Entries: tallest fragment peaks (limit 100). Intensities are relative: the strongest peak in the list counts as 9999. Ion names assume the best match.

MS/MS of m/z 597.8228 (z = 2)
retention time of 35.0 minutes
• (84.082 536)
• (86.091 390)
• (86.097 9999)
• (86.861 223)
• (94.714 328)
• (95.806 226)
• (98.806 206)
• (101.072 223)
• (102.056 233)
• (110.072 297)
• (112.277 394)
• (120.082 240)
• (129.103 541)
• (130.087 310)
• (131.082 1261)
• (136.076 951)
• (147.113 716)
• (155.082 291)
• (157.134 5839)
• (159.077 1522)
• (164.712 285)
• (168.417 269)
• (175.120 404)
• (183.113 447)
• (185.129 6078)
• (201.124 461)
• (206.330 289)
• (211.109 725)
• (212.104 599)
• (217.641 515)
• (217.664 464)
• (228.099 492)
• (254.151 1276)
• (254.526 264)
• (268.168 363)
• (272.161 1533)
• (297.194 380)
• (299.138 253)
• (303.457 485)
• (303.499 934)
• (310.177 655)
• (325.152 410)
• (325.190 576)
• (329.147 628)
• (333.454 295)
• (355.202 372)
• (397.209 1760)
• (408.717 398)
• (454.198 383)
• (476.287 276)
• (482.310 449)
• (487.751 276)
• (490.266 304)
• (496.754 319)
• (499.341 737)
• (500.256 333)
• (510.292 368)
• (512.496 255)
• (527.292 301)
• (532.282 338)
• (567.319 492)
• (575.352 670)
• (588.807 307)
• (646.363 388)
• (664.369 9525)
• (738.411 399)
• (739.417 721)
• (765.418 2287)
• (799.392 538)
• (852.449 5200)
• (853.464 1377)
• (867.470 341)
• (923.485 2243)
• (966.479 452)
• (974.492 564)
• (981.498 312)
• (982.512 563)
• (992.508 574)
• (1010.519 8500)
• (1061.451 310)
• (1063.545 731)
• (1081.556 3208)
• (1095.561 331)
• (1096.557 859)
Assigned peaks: Imm-L/I 86.097, y6+ 664.369, y10+ 1010.519, b2+ 185.129, a2+ 157.134, y8+ 852.449, y11+ 1081.556, y7+ 765.418, y9+ 923.485, y3+ 397.209, b3+ 272.161, internal-AS 159.077, b3-H2O+ 254.151, internal-AS-CO 131.082, Imm-Y 136.076, y11-H2O+ 1063.545, y1+ 147.113, y2+ 310.177, b4-H2O+ 325.190, y10-H2O+ 992.508, y1-H2O+ 129.103, Imm-K-NH3 84.082, y5+ 567.319, internal-LS 201.124, internal-LS-H2O 183.113, y6-H2O+ 646.363, y4+ 510.292, internal-PGL 268.168, y11-H2O++ 532.282, y10-H2O++ 496.754, y1-NH3+ 130.087, internal-PG 155.082
Candidates: {"IASASTPGLSYK": "99%"}
Chemical formula: C53H87N13O18; Calculated mass: 1193.6292 Da; Precursor error: +1.5 ppm; Precursor neutral mass: 1193.631 Da; Stretches of unproven order: none

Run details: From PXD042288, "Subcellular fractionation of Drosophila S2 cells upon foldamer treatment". Sample organism: Drosophila melanogaster. Conditions of this sample: material: cultured cells; medium: Schneider's Drosophila medium; time: 48 h. enzyme=trypsin. Mass spectrometer Q Exactive HF, fragmentation HCD.